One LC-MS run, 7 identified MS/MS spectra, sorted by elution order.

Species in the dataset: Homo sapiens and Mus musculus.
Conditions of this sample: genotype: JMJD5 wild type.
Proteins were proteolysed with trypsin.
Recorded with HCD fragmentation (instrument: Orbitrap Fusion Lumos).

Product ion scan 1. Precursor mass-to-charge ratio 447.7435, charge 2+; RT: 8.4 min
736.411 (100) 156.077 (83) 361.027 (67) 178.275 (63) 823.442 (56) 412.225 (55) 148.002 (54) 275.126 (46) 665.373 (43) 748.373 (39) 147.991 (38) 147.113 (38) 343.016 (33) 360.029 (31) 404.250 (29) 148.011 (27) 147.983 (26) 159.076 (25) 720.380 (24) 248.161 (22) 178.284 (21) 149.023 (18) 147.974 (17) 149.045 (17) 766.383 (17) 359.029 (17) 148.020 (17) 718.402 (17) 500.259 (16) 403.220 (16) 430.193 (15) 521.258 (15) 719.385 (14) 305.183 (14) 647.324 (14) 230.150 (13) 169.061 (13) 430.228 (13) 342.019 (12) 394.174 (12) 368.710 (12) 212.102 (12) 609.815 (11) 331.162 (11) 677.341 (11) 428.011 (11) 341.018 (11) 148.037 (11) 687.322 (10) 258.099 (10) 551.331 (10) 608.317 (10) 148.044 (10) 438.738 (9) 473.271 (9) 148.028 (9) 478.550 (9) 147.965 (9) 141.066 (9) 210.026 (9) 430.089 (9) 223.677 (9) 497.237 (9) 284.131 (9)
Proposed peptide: ASANRFTK
Chance of being right: 0.99
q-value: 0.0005
Fragment matches: 141.066 (b2-H2O) | 147.113 (y1) | 159.076 (b2) | 212.102 (b3-H2O) | 230.150 (y2-H2O) | 248.161 (y2) | 368.710 (y6 2+) | 403.220 (y7-H2O 2+) | 412.225 (y7 2+) | 438.738 (p-H2O 2+) | 500.259 (b5) | 551.331 (y4) | 647.324 (b6) | 665.373 (y5) | 718.402 (y6-H2O) | 719.385 (y6-NH3) | 720.380 (a7) | 736.411 (y6) | 748.373 (b7) | 823.442 (y7)

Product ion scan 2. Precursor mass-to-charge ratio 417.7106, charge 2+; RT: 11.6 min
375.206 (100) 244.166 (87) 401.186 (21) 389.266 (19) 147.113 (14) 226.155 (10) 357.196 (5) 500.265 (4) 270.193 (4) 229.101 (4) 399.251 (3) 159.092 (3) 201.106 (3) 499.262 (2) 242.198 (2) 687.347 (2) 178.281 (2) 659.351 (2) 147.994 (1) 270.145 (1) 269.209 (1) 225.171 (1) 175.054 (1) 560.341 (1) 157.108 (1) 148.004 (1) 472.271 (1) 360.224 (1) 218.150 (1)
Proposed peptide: NC[+57.0215]SIAAAK
Chance of being right: 0.90
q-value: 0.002
Protein's organism: Homo sapiens
Fragment matches: 147.113 (y1) | 218.150 (y2) | 360.224 (y4) | 560.341 (y6)

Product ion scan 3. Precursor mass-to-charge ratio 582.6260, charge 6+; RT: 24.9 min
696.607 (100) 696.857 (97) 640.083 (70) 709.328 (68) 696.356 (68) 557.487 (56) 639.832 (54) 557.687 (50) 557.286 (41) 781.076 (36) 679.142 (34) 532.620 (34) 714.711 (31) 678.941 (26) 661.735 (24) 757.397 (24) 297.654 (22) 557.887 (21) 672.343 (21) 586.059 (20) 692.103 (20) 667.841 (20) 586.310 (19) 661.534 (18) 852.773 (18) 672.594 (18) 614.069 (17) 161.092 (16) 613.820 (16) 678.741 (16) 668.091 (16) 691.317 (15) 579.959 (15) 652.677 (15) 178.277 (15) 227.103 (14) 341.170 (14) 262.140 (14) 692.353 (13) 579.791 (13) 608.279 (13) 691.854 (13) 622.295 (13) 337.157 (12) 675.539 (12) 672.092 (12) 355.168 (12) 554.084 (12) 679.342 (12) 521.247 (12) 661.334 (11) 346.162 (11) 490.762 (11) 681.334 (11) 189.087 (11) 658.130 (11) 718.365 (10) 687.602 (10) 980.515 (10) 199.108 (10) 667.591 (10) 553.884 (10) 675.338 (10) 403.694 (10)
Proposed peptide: TSNRYSPESQAQSVHHQRPGSRVSPENLVDK
Chance of being right: 0.90
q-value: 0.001
Protein's organism: Homo sapiens
Fragment matches: 161.092 (a2) | 189.087 (b2) | 262.140 (y2) | 346.162 (b6-H2O 2+) | 355.168 (b6 2+) | 403.694 (b7 2+) | 521.247 (int(SNRY)) | 579.791 (p-NH3 6+) | 579.959 (p-NH3 6+ 13C) | 613.820 (y11-NH3 2+) | 622.295 (b5) | 652.677 (y17 3+) | 681.334 (a6) | 691.317 (b6-H2O) | 709.328 (b6) | 714.711 (y19 3+) | 757.397 (y20 3+) | 781.076 (y21 3+) | 852.773 (y23 3+)

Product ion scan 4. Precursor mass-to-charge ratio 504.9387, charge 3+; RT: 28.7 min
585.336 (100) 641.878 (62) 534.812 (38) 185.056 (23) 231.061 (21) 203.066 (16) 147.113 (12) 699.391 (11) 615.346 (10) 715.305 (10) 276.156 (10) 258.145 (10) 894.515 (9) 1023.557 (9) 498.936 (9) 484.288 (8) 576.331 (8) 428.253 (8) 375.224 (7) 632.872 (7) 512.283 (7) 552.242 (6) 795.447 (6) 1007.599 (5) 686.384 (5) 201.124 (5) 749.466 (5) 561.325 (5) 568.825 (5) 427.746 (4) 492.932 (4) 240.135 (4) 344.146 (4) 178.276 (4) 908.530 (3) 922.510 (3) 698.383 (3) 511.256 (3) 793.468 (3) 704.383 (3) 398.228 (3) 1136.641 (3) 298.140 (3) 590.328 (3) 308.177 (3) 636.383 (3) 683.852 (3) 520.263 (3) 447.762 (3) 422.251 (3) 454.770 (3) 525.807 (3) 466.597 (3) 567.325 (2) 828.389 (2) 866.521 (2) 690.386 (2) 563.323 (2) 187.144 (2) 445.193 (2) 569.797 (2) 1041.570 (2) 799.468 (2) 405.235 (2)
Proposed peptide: DDLTTIRHSVVEK
Chance of being right: 0.99
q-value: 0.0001
Protein's organism: Homo sapiens
Fragment matches: 147.113 (y1) | 203.066 (a2) | 231.061 (b2) | 258.145 (y2-H2O) | 276.156 (y2) | 344.146 (b3) | 375.224 (y3) | 427.746 (y7 2+) | 428.253 (y11 3+) | 445.193 (b4) | 466.597 (y12 3+) | 484.288 (y8 2+) | 498.936 (p-H2O 3+) | 511.256 (b9-H2O 2+) | 520.263 (b9 2+) | 525.807 (y9-H2O 2+) | 534.812 (y9 2+) | 561.325 (y5) | 569.797 (b10 2+) | 576.331 (y10-H2O 2+) | 585.336 (y10 2+) | 632.872 (y11-H2O 2+) | 641.878 (y11 2+) | 683.852 (b12 2+) | 690.386 (y12-H2O 2+) | 698.383 (y6) | 699.391 (y12 2+)
Likely interfering peptide: HGDEIYIAPSGVQK (3+), giving 552.242 (b5) | 615.346 (y6) | 686.384 (y7) | 715.305 (b6) | 799.468 (y8) | 828.389 (b7)

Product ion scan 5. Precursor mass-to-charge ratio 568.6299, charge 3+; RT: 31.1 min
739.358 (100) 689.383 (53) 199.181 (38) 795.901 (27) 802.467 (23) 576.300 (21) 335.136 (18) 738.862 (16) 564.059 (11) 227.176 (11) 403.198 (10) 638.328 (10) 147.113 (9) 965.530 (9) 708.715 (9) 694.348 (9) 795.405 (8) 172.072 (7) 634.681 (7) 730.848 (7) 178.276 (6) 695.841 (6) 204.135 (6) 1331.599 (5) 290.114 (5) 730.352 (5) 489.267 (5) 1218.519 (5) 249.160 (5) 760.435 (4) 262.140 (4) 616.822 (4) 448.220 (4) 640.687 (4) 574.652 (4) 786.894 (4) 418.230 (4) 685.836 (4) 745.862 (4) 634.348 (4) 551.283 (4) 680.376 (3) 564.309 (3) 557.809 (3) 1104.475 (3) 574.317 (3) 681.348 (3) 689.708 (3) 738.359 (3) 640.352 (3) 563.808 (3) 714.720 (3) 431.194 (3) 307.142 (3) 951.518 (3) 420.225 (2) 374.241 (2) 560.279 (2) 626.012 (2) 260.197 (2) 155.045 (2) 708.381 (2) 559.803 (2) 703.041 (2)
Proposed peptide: LLSDNLC[+57.0215]RQTENLK
Chance of being right: 0.99
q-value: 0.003
Protein's organism: Homo sapiens
Fragment matches: 147.113 (y1) | 199.181 (a2) | 227.176 (b2) | 260.197 (y2) | 374.241 (y3) | 638.328 (y10 2+) | 695.841 (y11 2+) | 730.352 (y12-H2O 2+) | 730.848 (y12-NH3 2+) | 739.358 (y12 2+) | 786.894 (y13-H2O 2+) | 795.901 (y13 2+)
Likely interfering peptide: GNYILSAGVDK (2+), giving 172.072 (b2) | 262.140 (y2) | 335.136 (b3) | 418.230 (y4) | 448.220 (b4) | 489.267 (y5) | 576.300 (y6) | 689.383 (y7) | 802.467 (y8) | 965.530 (y9)

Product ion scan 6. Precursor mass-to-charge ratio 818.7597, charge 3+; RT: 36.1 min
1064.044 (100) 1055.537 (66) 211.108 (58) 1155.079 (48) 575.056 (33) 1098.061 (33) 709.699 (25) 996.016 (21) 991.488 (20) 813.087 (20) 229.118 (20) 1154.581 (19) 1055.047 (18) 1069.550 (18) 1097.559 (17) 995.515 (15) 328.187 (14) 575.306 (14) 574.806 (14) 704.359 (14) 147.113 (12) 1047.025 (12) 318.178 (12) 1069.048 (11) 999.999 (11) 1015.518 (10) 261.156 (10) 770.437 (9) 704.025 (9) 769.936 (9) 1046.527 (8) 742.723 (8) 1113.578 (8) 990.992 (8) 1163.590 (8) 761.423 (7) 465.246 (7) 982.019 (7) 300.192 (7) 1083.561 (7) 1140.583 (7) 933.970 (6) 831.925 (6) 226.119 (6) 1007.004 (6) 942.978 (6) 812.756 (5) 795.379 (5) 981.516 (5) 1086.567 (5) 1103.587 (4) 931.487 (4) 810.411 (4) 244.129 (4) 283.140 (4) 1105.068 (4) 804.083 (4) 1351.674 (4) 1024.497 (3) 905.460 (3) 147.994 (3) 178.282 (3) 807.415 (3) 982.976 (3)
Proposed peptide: [+42.0106]-SVVPPNRSQTGWPRGVTQFGNK
Chance of being right: 0.90
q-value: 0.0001
Protein's organism: Homo sapiens
Fragment matches: 147.113 (y1) | 211.108 (b2-H2O) | 229.118 (b2) | 244.129 (y2-NH3) | 261.156 (y2) | 300.192 (a3) | 318.178 (y3) | 328.187 (b3) | 465.246 (y4) | 709.699 (y19 3+) | 742.723 (y20 3+) | 812.756 (p-H2O 3+) | 813.087 (p-NH3 3+) | 831.925 (y15 2+) | 931.487 (b17 2+) | 995.515 (b18 2+) | 996.016 (b18 2+ 13C) | 1007.004 (y18-NH3 2+) | 1015.518 (y18 2+) | 1055.047 (y19-H2O 2+) | 1055.537 (y19-NH3 2+) | 1064.044 (y19 2+) | 1069.048 (b19 2+) | 1069.550 (b19 2+ 13C) | 1086.567 (y10-NH3) | 1097.559 (b20 2+) | 1098.061 (b20 2+ 13C) | 1103.587 (y10) | 1105.068 (y20-NH3 2+) | 1113.578 (y20 2+) | 1154.581 (b21 2+) | 1155.079 (b21 2+ 13C) | 1351.674 (b12)

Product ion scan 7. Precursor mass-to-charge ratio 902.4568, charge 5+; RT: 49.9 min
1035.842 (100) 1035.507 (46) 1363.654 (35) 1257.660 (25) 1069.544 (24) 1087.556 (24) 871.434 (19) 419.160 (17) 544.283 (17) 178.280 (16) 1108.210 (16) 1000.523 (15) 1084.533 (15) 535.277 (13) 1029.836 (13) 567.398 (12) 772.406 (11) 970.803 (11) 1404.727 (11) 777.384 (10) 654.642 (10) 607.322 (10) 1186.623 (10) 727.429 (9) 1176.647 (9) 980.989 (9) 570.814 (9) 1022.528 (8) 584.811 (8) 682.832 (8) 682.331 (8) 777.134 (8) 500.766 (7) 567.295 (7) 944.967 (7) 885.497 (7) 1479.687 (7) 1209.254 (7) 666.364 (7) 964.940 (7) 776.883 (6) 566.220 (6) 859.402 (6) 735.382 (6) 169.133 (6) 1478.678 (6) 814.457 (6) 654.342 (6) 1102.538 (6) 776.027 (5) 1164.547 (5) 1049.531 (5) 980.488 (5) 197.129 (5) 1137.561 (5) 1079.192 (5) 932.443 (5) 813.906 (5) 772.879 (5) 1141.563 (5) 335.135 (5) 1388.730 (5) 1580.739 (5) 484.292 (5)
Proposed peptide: LRLALC[+57.0215]SADSVAFPVLTHSTRNGLPDHTDPEDNEIVC[+57.0215]FLK
Chance of being right: 0.90
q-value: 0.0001
Fragment matches: 169.133 (int(PV-CO)) | 197.129 (int(PV)) | 500.766 (b9 2+) | 535.277 (b10-H2O 2+) | 544.283 (b10 2+) | 566.220 (int(PDHTD)) | 567.295 (y4) | 567.398 (b5) | 584.811 (b11-H2O 2+) | 666.364 (y5) | 682.331 (y11 2+) | 682.832 (y11 2+ 13C) | 727.429 (b6) | 814.457 (b7) | 885.497 (b8) | 932.443 (y24 3+) | 964.940 (y16 2+) | 1000.523 (b9) | 1022.528 (y8) | 1035.507 (y27 3+) | 1035.842 (y27 3+ 13C) | 1069.544 (b10-H2O) | 1084.533 (y28 3+) | 1087.556 (b10) | 1108.210 (y29 3+) | 1137.561 (y9) | 1186.623 (b11) | 1257.660 (b12) | 1363.654 (y11) | 1404.727 (b13) | 1478.678 (y12) | 1479.687 (y12 13C)